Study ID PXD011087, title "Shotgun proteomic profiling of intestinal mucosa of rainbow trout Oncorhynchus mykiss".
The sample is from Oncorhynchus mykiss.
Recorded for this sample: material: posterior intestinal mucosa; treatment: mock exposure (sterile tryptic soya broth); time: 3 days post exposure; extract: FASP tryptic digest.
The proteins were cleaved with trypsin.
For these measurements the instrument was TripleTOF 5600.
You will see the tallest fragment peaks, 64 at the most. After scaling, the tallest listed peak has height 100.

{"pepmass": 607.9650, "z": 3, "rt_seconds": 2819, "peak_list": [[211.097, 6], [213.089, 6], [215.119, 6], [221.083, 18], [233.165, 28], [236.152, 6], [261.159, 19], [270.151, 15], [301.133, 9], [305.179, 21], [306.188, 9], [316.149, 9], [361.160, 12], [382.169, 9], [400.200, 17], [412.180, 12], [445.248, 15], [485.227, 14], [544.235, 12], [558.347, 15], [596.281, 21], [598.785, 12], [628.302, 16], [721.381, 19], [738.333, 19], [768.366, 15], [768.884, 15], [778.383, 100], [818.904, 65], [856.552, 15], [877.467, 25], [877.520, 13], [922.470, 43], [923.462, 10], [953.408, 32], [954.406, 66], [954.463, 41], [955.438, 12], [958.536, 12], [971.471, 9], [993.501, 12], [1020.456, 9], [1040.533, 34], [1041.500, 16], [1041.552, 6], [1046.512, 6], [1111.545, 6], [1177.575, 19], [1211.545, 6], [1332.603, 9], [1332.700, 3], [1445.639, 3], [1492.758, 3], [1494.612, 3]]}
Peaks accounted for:
305.179,y(3)
721.381,y(7)
768.366,y(14) 2+
778.383,y(8)
818.904,y(15) 2+
877.467,y(9)
1040.533,y(10)
1177.575,y(11)
Shortlist:
1. GQTC[+57.0215]VVHYVGSLTDGTK | 0.99
Modified residues: carbamidomethylation on C4
Chemical formula: C77H124N22O27S
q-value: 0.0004
Precursor neutral mass: 1820.873 Da
Residues whose order the peaks leave open: G1-Q2, C4-V6, S11-D14, G15-K17